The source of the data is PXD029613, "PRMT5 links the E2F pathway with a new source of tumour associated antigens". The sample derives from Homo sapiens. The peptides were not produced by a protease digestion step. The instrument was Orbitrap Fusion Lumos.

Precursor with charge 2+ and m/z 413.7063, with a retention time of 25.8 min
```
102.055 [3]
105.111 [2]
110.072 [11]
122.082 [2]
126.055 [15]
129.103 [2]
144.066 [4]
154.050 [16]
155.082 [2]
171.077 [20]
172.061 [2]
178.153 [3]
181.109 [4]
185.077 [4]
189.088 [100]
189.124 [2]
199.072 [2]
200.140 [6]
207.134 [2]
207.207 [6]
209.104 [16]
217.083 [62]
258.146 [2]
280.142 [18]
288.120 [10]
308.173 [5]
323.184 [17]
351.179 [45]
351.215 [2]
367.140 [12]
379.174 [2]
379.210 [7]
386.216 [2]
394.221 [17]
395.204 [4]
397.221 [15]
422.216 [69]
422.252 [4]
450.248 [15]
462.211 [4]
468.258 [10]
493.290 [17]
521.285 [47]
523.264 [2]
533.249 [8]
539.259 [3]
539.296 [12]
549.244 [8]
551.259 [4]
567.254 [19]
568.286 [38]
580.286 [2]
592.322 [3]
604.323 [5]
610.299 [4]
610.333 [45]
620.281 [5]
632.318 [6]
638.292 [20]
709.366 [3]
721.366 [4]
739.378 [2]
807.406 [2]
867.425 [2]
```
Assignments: 189.124 (y2 +VA), 397.221 (y4 +HA), 468.258 (y5 +A), 539.296 (y6 +A), 610.333 (y7 +A), 739.378 (y8 +E), 217.083 (b2 +SE), 288.120 (b3 +A), 567.254 (b6 +AAH), 638.292 (b7 +A), 379.210 (y4-H2O), 721.366 (y8-H2O), 199.072 (b2-H2O), 549.244 (b6-H2O), 620.281 (b7-H2O), 189.088 (a2), 539.259 (a6), 610.299 (a7), 181.109 (AH-CO internal), 209.104 (AH internal), 280.142 (AAH internal), 308.173 (HAV internal), 351.179 (AAAH internal), 102.055 (immonium E), 110.072 (immonium H)
Best hit: SEAAAHAVA [very high, 99%]
Molecular formula: C34H55N11O13 | Calculated mass: 825.3981 Da | Error: -0.0 ppm | Matched intensity: 54% | Backbone bonds with an ion: 7 of 8 | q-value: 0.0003 | Protein's organism: Homo sapiens